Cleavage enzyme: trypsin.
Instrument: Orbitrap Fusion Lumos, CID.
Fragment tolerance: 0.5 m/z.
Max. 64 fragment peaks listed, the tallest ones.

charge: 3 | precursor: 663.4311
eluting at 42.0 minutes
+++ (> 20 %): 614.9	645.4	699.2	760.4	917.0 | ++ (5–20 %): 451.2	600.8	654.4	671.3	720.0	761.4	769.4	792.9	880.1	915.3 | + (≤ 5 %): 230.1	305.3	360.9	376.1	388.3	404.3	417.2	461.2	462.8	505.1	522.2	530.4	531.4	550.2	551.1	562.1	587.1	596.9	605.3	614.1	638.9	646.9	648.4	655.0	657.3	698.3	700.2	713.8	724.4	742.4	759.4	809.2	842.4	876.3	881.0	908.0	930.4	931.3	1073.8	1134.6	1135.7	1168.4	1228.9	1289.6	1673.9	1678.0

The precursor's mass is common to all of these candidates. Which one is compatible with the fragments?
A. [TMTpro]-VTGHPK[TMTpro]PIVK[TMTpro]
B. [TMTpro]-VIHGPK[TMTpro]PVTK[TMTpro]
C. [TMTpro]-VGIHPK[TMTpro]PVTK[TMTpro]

Answer: A

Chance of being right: 99%
Annotated peaks: b1 = 404.3 | y1 = 451.2 | y2 = 550.2 | y2+i = 551.1 | b6^2 = 614.9 | y6^2 = 645.4 | b7-18^2 = 654.4 | a4 = 671.3 | b4 = 699.2 | b4+i = 700.2 | b8^2 = 720.0 | y4 = 760.4 | y4+i = 761.4 | b9^2 = 769.4 | y9^2 = 792.9